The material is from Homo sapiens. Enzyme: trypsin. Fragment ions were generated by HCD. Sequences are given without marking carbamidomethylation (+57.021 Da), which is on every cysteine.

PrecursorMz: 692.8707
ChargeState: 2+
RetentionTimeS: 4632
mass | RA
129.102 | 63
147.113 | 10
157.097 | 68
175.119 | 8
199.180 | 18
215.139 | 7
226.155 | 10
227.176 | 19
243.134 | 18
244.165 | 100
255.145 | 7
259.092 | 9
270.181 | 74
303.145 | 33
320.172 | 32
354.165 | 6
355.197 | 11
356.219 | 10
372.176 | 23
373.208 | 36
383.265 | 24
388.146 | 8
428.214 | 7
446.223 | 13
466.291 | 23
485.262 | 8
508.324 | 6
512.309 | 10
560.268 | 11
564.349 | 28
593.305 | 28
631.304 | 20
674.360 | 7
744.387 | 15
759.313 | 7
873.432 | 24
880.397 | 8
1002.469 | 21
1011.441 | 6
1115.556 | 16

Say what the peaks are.
  147.11 y1 +K
  244.17 y2 +P
  446.22 y4 +SD
  560.27 y5 +N
  631.30 y6 +A
  744.39 y7 +L
  873.43 y8 +E
  1002.47 y9 +E
  1115.56 y10 +L
  157.10 b1 +(carb)-I
  270.18 b2 +L
  383.27 b3 +L
  512.31 b4 +E
  226.16 y2-18
  428.21 y4-18
  129.10 a1
  199.18 int LL-28
  215.14 int LE-28
  227.18 int LL
  243.13 int LE
  259.09 int EE
  354.17 int LEE-18
  356.22 int LLE
  372.18 int LEE
  388.15 int ANSD
  485.26 int LLEE

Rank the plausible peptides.
(carb)-ILLEELANSDPK
Reliability: 99%

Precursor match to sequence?
m/z (calc) = 692.8696; error = +1.7 ppm.